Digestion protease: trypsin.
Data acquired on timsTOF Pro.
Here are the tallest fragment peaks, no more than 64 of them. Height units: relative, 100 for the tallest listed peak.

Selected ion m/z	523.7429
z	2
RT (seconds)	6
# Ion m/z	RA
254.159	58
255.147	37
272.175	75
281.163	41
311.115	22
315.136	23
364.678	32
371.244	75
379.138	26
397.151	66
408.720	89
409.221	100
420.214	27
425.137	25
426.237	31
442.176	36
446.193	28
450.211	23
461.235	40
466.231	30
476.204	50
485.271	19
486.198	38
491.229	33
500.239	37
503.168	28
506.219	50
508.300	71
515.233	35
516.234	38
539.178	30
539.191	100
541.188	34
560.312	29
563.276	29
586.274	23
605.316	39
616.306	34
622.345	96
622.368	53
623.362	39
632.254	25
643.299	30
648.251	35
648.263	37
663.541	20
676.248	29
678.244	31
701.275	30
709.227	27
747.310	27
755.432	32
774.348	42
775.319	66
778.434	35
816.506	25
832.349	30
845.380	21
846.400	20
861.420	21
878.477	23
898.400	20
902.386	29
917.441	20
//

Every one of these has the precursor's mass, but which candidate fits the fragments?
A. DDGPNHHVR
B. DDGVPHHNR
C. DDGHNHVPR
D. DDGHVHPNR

The answer is C. Series b and y, matched ions: 2 for A, 3 for B, 10 for C and 4 for D.

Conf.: 99%
Fragment matches: 622.35 [y5], 408.72 [y7^2], 272.18 [y2], 371.24 [y3], 508.30 [y4], 397.15 [a4], 775.32 [b7], 605.32 [y5-NH3], 255.15 [y2-NH3], 515.23 [precursor-NH3^2], 648.25 [a6], 466.23 [y8^2], 539.18 [b5], 676.25 [b6], 446.19 [internal GHNH], 425.14 [b4]